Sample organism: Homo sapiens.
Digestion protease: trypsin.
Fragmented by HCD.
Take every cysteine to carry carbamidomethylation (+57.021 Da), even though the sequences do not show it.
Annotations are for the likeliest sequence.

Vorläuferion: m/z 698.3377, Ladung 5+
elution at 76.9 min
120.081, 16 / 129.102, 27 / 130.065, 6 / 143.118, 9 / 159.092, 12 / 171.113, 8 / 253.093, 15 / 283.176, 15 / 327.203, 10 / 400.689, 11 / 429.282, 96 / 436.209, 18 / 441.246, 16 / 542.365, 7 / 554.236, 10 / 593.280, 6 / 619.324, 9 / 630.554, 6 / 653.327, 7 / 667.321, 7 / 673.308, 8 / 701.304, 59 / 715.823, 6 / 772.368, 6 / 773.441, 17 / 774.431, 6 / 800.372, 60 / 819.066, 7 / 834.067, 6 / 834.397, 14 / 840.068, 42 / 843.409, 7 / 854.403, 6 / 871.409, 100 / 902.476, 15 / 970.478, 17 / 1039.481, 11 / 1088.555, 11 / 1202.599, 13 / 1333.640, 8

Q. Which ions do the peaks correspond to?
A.
120.081: imm(F)
129.102: y1-H2O
143.118: internal VA-CO
159.092: imm(W)
171.113: internal VA
253.093: b2
283.176: internal PGK
327.203: internal PTK
400.689: b7²⁺
429.282: y4
436.209: b8²⁺
441.246: internal PTKN
542.365: y5
554.236: b5
619.324: internal PFGFVA
653.327: internal PTKNPD
667.321: y11²⁺
673.308: a6
701.304: b6
772.368: y13-NH3²⁺
800.372: b7
840.068: y22³⁺
843.409: a8
854.403: y14²⁺
871.409: b8
902.476: y8
970.478: b9
1039.481: y18²⁺
1088.555: y9
1202.599: y10
1333.640: y11

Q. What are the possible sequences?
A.
  DHPFGFVAVPTKNPDGTM[Oxidation]NLMNWECAIPGKK 95%

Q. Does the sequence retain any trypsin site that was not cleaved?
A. Missed cleavage count: 2; located after K12 and K30.

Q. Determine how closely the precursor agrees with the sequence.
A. We calculate m/z 698.3377, so the error is 0.0 ppm.